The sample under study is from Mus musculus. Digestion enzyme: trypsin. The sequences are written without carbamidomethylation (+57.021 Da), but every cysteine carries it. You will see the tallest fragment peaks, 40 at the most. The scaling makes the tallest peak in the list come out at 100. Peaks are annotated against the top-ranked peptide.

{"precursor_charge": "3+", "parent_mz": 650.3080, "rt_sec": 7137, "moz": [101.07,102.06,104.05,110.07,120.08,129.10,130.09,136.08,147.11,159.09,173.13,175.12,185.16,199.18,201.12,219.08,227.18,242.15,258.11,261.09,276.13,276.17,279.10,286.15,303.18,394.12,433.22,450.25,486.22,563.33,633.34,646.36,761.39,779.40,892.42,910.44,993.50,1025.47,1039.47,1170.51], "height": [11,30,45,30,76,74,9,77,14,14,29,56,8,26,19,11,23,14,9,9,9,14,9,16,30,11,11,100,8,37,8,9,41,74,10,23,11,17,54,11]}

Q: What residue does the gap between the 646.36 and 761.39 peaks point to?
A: Gap: 115.03 | Match: aspartate (D) | Residue mass: 115.03

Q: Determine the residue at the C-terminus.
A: Arginine (R)

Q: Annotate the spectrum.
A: 175.12 [y1]; 303.18 [y2]; 450.25 [y3]; 563.33 [y4]; 779.40 [y6]; 910.44 [y7]; 1025.47 [y8]; 276.17 [b2]; 646.36 [b5]; 761.39 [b6]; 1039.47 [b8]; 1170.51 [b9]; 286.15 [y2-NH3]; 433.22 [y3-NH3]; 633.34 [y5-NH3]; 173.13 [internal-SL-CO]; 201.12 [internal-SL]; 242.15 [internal-LQ]; 258.11 [internal-QE]; 261.09 [internal-ME]; 276.13 [internal-FQ]; 279.10 [internal-DY]; 486.22 [internal-LQED]; 101.07 [immonium Q]; 102.06 [immonium E]; 104.05 [immonium M]; 120.08 [immonium F]; 136.08 [immonium Y]

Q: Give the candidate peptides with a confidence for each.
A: FKLQEDYDMESLFQR
Probability: 98%
Other candidates: nothing close

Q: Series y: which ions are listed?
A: y1, y2, y3, y4, y6, y7 and y8.